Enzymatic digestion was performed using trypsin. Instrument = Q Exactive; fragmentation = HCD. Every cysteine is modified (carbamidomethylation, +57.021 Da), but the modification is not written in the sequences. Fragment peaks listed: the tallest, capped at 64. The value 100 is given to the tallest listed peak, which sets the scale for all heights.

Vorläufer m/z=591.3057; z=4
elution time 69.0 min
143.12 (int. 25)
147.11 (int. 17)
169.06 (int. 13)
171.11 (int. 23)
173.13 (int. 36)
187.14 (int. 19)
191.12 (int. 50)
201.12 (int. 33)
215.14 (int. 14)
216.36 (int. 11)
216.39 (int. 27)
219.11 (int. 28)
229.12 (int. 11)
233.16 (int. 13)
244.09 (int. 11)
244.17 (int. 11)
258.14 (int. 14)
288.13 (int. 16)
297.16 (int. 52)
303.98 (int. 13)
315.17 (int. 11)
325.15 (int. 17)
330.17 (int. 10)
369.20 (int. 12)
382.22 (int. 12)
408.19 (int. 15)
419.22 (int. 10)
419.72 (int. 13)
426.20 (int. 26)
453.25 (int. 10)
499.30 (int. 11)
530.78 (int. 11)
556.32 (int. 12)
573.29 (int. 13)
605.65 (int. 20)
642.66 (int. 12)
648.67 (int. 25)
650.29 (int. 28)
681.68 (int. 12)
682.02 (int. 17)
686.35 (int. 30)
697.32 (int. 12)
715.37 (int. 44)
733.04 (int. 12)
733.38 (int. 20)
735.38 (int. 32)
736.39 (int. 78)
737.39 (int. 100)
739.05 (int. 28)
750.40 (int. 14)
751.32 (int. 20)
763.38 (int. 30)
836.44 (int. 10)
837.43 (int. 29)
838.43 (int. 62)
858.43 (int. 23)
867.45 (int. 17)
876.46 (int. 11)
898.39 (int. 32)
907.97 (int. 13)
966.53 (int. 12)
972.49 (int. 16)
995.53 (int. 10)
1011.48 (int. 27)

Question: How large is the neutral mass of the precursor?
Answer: With 1.00728 as the proton mass, (m/z − 1.00728) × 4 = 2361.194 Da.

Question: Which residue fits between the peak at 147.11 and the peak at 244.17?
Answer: Measured gap 97.06 versus residue mass 97.05: a match to proline (P).

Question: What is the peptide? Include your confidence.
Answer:
  FATVEVTDKPVDEALREAM[+15.9949]PK | near certain, 99%

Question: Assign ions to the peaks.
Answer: {"147.11": "y1", "191.12": "a2", "219.11": "b2", "244.17": "y2", "330.17": "internal TVE", "419.22": "b4", "530.78": "y9++", "605.65": "y16+++", "648.67": "y17+++", "681.68": "y18+++", "682.02": "y18+++ isotope", "686.35": "y12++", "715.37": "y19+++", "739.05": "y20+++", "750.40": "y13++", "858.43": "y15++", "907.97": "y16++", "972.49": "y17++"}

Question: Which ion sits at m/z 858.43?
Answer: m/z 858.43 = y15++; the last 15 residues (TDKPVDEALREAMPK), charge 2+.

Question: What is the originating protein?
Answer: Heme-binding protein 1 (HEBP1, Q148C9), residues 41 to 61 (shared; other genes: 2).